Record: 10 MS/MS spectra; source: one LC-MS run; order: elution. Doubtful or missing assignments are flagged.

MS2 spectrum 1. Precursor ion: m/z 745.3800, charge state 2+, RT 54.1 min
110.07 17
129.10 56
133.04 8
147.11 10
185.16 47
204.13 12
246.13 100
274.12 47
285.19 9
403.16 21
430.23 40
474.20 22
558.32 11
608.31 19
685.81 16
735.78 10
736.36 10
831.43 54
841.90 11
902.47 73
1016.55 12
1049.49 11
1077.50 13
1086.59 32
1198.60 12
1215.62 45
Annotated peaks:
mz,ion
831.43,y7
902.47,y8 +A
1086.59,y10 +AL
1215.62,y11 +E
608.31,y11(2+)
274.12,b2 +C[+57.0215]I
403.16,b3 +E
474.20,b4 +A
1198.60,y11-NH3
133.04,a1
246.13,a2
736.36,p-NH3(2+)
Possible sequences:
1) C[+57.0215]IEALAGNEDKIR picked at isotope +1 (90%)

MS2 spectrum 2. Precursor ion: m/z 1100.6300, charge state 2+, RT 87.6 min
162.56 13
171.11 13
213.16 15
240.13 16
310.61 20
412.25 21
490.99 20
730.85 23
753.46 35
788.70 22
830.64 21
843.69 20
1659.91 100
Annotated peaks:
mz,ion
753.46,y7
1659.91,y16
213.16,b2 +LV
412.25,b4 +AQ
171.11,internal-VA
240.13,internal-APA
Possible sequences:
1) LVAQKPINDAPAIDLHVGSIK picked at isotope +1 (60%)
2) another sequence or form (40%)

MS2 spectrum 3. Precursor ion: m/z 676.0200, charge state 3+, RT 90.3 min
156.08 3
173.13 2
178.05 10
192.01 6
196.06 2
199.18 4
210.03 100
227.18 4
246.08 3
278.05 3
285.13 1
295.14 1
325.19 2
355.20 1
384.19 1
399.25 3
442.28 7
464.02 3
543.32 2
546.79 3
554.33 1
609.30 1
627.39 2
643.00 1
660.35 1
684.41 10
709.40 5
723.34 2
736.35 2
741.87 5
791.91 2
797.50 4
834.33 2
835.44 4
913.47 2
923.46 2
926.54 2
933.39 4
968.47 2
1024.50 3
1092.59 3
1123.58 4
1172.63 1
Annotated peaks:
mz,ion
442.28,y4
627.39,y6 +GK
684.41,y7 +G
797.50,y8 +I
399.25,y8(2+)
926.54,y9 +E
1172.63,y11 +DM
660.35,y12(2+) +F
741.87,y13(2+) +Y
543.32,b5
968.47,b8 +YFD
835.44,b7-H2O
173.13,a2
Possible sequences:
1) VTDKVYFDMEIGGKPIGR picked at isotope +1 (99%)
From protein: Peptidyl-prolyl cis-trans isomerase 5 (cyn-5, P52013)

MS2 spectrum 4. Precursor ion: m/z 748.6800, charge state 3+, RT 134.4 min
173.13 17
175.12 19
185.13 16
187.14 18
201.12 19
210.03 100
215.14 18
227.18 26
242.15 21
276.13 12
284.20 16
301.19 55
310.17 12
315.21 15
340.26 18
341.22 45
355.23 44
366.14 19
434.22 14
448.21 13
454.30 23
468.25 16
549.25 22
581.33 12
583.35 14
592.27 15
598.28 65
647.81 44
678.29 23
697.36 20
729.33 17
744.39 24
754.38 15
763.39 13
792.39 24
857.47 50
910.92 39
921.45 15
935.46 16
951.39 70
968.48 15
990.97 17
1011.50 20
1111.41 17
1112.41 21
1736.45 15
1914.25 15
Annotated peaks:
mz,ion
175.12,y1 +R
434.22,y3 +MQ
549.25,y4 +D
678.29,y5 +E
951.39,y8 +GSE
1111.41,y9 +C[+57.0215]
581.33,b6
744.39,b7 +Y
857.47,b8 +L
242.15,internal-IGA
468.25,internal-PIGAE
1112.41,y9 isotope
Possible sequences:
1) LPIGAEYLFQC[+57.0215]GSEEDMQR picked at isotope +1 (98%)
From protein: Spectrin beta chain (unc-70, E0AHA7)

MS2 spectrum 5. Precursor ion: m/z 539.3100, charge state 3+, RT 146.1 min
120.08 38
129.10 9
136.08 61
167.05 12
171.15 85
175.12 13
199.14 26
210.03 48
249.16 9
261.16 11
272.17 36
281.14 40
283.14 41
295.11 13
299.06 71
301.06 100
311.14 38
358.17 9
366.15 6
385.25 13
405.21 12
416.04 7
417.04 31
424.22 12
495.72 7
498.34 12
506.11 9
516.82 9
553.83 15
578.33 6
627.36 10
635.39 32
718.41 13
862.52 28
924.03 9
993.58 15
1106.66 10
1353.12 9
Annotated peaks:
mz,ion
175.12,y1 +R
272.17,y2 +P
385.25,y3 +L
498.34,y4 +L
635.39,y5 +H
862.52,y7 +NI
993.58,y8 +M
1106.66,y9 +L
553.83,y9(2+)
627.36,y10(2+) +F
199.14,b2 +VV
171.15,a2
261.16,internal-FL
283.14,internal-YF-CO
311.14,internal-YF
424.22,internal-YFL
120.08,immonium F
136.08,immonium Y
Possible sequences:
1) VVYFLMNIHLLPR picked at isotope +1 (99%)

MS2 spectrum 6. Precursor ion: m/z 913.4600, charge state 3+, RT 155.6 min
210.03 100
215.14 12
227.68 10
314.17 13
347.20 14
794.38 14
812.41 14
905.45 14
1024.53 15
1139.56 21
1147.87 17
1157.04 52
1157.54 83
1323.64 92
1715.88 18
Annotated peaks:
mz,ion
347.20,y3 +ATR
1024.53,y9
1139.56,y10 +D
1323.64,y12 +PS
Possible sequences:
1) FGASLVGVYFSNATPSDTSLNVYATR picked at isotope +1 (55%)
2) another sequence or form (45%)

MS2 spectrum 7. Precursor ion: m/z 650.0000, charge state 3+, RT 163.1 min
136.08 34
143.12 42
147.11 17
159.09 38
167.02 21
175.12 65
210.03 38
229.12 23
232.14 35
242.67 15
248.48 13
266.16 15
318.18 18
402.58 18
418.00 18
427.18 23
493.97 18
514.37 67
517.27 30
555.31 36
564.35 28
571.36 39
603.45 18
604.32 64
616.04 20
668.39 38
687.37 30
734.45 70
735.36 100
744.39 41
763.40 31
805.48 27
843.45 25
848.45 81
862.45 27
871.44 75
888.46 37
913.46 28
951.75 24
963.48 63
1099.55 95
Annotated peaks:
mz,ion
175.12,y1 +R
232.14,y2 +G
604.32,y5 +QML
735.36,y6 +M
848.45,y7 +I
963.48,y8 +D
871.44,b8
1099.55,b10 +LD
843.45,a8
159.09,immonium W
Possible sequences:
1) GRWTELGALDIMQMLGR picked at isotope +1 (90%)
From protein: U5 small nuclear ribonucleoprotein 200 kDa helicase (snrp-200, Q9U2G0)

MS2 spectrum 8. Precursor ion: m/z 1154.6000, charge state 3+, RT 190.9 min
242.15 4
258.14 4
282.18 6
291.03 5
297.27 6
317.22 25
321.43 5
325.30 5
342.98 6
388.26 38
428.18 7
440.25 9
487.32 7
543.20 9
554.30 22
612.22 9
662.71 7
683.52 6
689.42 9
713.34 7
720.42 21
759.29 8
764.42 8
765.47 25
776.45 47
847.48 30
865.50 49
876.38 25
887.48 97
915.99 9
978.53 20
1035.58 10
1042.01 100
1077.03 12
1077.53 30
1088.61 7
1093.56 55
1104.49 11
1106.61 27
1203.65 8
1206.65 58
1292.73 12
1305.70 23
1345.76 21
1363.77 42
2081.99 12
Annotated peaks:
mz,ion
317.22,y3 +IGK
388.26,y4 +A
487.32,y5 +V
689.42,y7 +TT
776.45,y8 +S
847.48,y9 +A
978.53,y10 +M
1093.56,y11 +D
1206.65,y12 +L
1305.70,y13 +V
1292.73,b14
1363.77,b15 +A
1203.65,b13-H2O
1345.76,b15-H2O
242.15,internal-ALG
282.18,internal-PAL
440.25,internal-PALGT
554.30,internal-PALGTN
Possible sequences:
1) SAVPALGTNPISLAAP[+15.9949]GTGDDSFVLDMASTTVAIGK picked at isotope +1 (90%)
From protein: Malate dehydrogenase (CELE_VF13D12L.3, G5EDW8)

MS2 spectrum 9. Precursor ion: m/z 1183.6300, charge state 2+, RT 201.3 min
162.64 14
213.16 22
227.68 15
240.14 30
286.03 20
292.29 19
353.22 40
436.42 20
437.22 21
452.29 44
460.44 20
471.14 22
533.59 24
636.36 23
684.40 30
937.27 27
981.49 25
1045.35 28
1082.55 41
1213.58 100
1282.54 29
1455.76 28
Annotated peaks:
mz,ion
981.49,y8
1082.55,y9 +T
1213.58,y10 +M
213.16,b2 +IV
684.40,b7
353.22,b4-H2O
452.29,b5-H2O
Possible sequences:
1) IVASVVDVQQLMTMQFDSLIK picked at isotope +1 (85%)
2) another sequence or form (15%)
From protein: Nuclear Pore complex Protein (npp-9, Q86G90)

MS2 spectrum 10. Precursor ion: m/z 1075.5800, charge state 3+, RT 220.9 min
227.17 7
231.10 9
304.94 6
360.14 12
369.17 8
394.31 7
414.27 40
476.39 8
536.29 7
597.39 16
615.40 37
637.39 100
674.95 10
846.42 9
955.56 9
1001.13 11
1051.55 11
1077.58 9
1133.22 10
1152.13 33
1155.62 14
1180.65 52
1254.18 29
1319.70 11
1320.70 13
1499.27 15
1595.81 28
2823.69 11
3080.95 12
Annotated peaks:
mz,ion
1595.81,y14
1152.13,y21(2+)
1180.65,y22(2+) +G
1254.18,y23(2+) +F
1319.70,y24(2+) +M
1499.27,y27(2+) +TEE
227.17,b2 +LL
360.14,internal-TEE
Possible sequences:
1) LLTEEMFGPVVTVLVYEDSKVDEVLATVK picked at isotope +1 (60%)
2) another sequence or form (40%)

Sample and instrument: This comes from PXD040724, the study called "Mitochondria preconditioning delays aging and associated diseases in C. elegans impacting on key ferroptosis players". Sample organism: Caenorhabditis elegans. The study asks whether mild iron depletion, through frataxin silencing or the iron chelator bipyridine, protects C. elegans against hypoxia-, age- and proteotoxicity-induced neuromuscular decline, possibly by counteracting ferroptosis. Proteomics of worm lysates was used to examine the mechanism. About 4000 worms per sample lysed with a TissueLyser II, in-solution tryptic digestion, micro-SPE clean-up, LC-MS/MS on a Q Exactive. Cleavage enzyme: trypsin. Measurements were performed with Q Exactive as the instrument.